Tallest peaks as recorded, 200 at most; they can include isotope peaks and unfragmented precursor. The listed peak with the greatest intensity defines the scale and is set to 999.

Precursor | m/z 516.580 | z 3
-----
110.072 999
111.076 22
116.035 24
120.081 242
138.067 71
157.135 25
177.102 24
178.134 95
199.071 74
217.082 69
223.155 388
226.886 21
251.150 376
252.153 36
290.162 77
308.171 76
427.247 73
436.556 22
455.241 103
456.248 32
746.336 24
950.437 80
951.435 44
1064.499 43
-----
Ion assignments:
110.072  Imm-H
223.155  a2
251.150  b2
120.081  Imm-F
455.241  b4
290.162  b3-H2O
308.171  b3
427.247  a4
217.082  y2-NH3
252.153  b2 13C
456.248  b4 13C
111.076  Imm-H 13C
Suggested sequence: HLGFPFRTEDNQS, strong
Modifications: none; Elemental formula: C68H98N20O22; Theoretical neutral mass: 1546.7165 Da; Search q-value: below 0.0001; Neutral mass: 1546.718 Da

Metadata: The sample derives from Microbacterium sp. LEw-1055. Conditions of this sample: strain: Viu22. Proteins were cut into peptides with trypsin. Spectra were acquired on Q Exactive HF.